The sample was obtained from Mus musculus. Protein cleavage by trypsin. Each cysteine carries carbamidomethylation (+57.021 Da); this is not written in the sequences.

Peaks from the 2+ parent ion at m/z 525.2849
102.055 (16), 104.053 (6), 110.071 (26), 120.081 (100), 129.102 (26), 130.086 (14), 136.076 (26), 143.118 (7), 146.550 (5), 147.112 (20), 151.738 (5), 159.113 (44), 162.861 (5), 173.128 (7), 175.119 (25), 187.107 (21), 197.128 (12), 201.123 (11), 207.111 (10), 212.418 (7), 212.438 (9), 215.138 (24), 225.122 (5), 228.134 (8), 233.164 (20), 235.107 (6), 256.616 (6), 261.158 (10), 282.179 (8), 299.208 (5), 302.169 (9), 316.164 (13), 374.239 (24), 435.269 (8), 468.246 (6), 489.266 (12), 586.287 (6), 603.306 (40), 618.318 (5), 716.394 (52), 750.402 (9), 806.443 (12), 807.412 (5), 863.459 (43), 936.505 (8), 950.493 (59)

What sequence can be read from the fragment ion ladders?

The precursor at m/z 525.2849, charge 2+, has a neutral mass of 1048.555 Da.

Reading from the C-terminal end, the y series starts at water plus a proton (19.018):
y1 147.112: +128.094 = K
y? 374.239: +227.127 = maybe A + R, or L/I + N, or Q + V; order not shown
y? 489.266: +115.027 = D
y? 603.306: +114.040 = N
y? 716.394: +113.088 = L/I
y? 863.459: +147.065 = F
y? 950.493: +87.034 = S
Beyond the last y ion, up to the whole peptide (MH+): 99.07 = V

Reading, N- to C-terminus: VSFLND[227.127 Da]K (unresolved stretches are given as masses). Mass does not tell L from I, so L stands for either.

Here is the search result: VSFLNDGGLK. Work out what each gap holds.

The gap of 227.127 is GGL, calculated 227.127.
Total: 1048.555 Da calculated, 1048.555 Da from the precursor.

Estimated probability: 0.99
What each peak is:
147.112: y1 +K
374.239: y4 +GGL
489.266: y5 +D
603.306: y6 +N
716.394: y7 +L
863.459: y8 +F
950.493: y9 +S
187.107: b2 +VS
129.102: y1-H2O
130.086: y1-NH3
299.208: y3-H2O
586.287: y6-NH3
316.164: b3-H2O
159.113: a2
207.111: int SF-CO
228.134: int LN
233.164: int FL-CO
235.107: int SF
261.158: int FL
120.081: F immonium